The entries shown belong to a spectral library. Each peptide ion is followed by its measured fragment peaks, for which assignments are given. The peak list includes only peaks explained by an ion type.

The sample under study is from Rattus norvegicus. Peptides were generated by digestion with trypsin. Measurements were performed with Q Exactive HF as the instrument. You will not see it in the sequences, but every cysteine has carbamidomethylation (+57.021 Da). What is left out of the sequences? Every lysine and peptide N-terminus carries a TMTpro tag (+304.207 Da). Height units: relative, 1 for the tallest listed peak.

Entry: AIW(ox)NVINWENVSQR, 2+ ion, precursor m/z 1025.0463
159.09   0.08 (W immonium)
175.12   0.43 (y1+)
305.21   0.43 (whole tag)
376.25   1.00 (b1+)
390.21   0.14 (y3+)
461.34   0.11 (a2+)
489.34   0.87 (b2+)
603.32   0.42 (y5+)
691.41   0.38 (b3+)
732.36   0.18 (y6+)
805.45   0.53 (b4+)
876.53   0.18 (a5+)
904.52   0.66 (b5+)
918.44   0.32 (y7+)
1015.46   0.12 (y8-NH3+)
1017.61   0.44 (b6+)
1032.49   0.58 (y8+)
1131.65   0.27 (b7+)
1145.57   0.74 (y9+)
1244.64   0.31 (y10+)
1341.65   0.15 (y11-NH3+)
1358.68   0.69 (y11+)
1560.76   0.88 (y12+)
1673.84   0.58 (y13+)
Est. probability: 90%

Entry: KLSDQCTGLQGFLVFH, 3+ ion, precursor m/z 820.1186
110.07   0.32 (H immonium)
120.08   0.27 (F immonium)
156.08   0.85 (y1+)
285.14   0.13 (y2-H2O+)
303.15   0.41 (y2+)
305.21   0.03 (whole tag)
318.18   0.03 (GFL internal)
333.16   0.04 (QGF internal)
402.21   0.09 (y3+)
515.30   0.05 (y4+)
719.39   0.04 (y6+)
737.52   0.07 (b1+)
850.60   0.05 (b2+)
937.63   0.04 (b3+)
1052.66   0.26 (b4+)
1180.72   0.12 (b5+)
1312.75   0.06 (a6+)
1340.75   0.17 (b6+)
1413.80   0.03 (a7+)
1423.78   0.08 (b7-H2O+)
1441.80   0.19 (b7+)
1470.82   0.03 (a8+)
1480.80   0.14 (b8-H2O+)
1498.82   0.74 (b8+)
1583.91   0.20 (a9+)
1611.90   0.56 (b9+)
1711.97   0.08 (a10+)
1721.94   0.04 (b10-H2O+)
1739.96   0.47 (b10+)
1779.96   0.07 (b11-NH3+)
1796.98   1.00 (b11+)
1916.06   0.35 (a12+)
1927.03   0.07 (b12-NH3+)
1944.05   0.45 (b12+)
2029.14   0.03 (a13+)
2057.14   0.17 (b13+)
2156.20   0.04 (b14+)
2458.33   0.11 (parent+)
Est. probability: 99%